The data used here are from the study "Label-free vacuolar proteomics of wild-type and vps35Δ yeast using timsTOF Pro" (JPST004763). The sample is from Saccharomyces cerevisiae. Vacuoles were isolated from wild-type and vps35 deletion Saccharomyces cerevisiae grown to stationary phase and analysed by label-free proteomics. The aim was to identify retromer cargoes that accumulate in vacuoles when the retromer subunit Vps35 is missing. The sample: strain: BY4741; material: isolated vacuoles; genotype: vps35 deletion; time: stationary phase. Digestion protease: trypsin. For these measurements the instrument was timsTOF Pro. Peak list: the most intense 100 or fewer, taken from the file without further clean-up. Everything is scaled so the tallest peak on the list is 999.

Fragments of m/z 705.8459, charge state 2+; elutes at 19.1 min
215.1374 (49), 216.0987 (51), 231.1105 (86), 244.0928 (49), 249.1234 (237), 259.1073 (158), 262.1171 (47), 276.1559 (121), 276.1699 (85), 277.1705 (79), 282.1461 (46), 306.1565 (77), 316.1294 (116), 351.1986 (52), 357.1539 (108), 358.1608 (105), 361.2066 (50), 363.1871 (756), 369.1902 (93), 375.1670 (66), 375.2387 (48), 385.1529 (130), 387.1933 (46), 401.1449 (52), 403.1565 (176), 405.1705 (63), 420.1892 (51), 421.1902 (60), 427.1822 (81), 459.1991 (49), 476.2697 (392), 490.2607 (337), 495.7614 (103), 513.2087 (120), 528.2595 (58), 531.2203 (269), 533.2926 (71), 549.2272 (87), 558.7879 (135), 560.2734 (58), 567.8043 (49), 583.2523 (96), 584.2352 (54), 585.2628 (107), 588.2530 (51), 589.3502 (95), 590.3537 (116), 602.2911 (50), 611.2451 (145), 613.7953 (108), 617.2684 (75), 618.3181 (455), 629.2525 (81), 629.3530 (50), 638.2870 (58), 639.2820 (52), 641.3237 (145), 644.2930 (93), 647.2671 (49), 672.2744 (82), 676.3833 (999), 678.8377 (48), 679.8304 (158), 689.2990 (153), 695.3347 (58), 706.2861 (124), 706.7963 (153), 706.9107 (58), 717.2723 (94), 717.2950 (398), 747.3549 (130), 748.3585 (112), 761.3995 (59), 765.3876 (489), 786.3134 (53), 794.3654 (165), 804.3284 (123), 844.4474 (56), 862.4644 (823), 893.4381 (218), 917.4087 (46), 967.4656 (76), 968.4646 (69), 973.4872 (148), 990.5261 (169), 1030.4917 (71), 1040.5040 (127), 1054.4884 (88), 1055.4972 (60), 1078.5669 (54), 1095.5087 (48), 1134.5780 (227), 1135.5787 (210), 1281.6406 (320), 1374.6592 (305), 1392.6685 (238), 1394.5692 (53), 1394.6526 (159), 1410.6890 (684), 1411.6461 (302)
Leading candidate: EFGSQWSLISEK [almost certain]
Modified residues: none | Precursor mass error: -3.9 ppm | Intensity explained: 49% | Backbone bonds with an ion: 9 of 11 | Protein match: Probable DNA-binding protein SNT1 (SNT1, P25357) | Location: 906-917 | Taxon: Saccharomyces cerevisiae | Neutral mass: 1409.677 Da | Order taken from the database: G3-S4, E11-K12
Peak annotations: internal SQ at 216.0987; a2 at 249.1234; b2-H2O at 259.1073; y2 at 276.1559; b3-H2O at 316.1294; y3 at 363.1871; b4-H2O at 403.1565; internal FGSQ at 420.1892; internal GSQW at 459.1991; y4 at 476.2697; y8++ at 495.7614; b5-H2O at 531.2203; b5 at 549.2272; y10-H2O++ at 558.7879; y5 at 589.3502; y11++ at 641.3237; y6 at 676.3833; b6-H2O at 717.2950; b7-H2O at 804.3284; y7-H2O at 844.4474; y7 at 862.4644; b8-H2O at 917.4087; y8-NH3 at 973.4872; y8 at 990.5261; b9-H2O at 1030.4917; y10 at 1134.5780; y10 isotope at 1135.5787; y11 at 1281.6406; precursor at 1410.6890